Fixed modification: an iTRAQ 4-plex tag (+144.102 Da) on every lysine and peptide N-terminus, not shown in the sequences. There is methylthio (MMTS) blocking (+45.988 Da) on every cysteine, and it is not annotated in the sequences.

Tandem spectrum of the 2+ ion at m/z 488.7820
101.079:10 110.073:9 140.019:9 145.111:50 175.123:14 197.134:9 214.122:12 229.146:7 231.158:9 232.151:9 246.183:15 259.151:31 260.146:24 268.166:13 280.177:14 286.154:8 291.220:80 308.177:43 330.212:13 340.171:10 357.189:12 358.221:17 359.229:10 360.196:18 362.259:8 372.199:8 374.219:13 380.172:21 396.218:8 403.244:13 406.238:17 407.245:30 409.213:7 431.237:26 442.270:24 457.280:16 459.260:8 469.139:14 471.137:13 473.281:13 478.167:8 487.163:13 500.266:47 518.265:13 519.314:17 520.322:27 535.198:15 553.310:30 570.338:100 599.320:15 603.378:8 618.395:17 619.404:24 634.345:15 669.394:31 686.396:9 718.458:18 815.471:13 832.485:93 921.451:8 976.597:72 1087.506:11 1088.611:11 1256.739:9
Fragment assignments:
145.111 intact tag
175.123 y1+
268.166 internal PVA
280.177 a1+
286.154 y2-NH3+
308.177 b1+
357.189 y3-NH3+
374.219 y3+
407.245 b2+
473.281 y4+
553.310 y5-NH3+
570.338 y5+
603.378 b4+
669.394 y6+
Call: YVPVAQR (near certain)
Theoretical neutral mass: 975.5624 Da
Mass error: -13.2 ppm

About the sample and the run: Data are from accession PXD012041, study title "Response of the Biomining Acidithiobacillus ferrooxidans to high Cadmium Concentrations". Organism of origin: Acidithiobacillus ferrooxidans ATCC 53993. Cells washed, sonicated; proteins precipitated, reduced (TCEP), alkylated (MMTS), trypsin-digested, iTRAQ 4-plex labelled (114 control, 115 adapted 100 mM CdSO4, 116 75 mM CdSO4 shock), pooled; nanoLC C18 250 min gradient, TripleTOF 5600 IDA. Sample details: strain: ATCC 53993; material: cells; itraq mix: control (114), adapted to 100 mM CdSO4 (115), 60 min shock in 75 mM CdSO4 (116). Protease: trypsin. Instrument = TripleTOF 5600.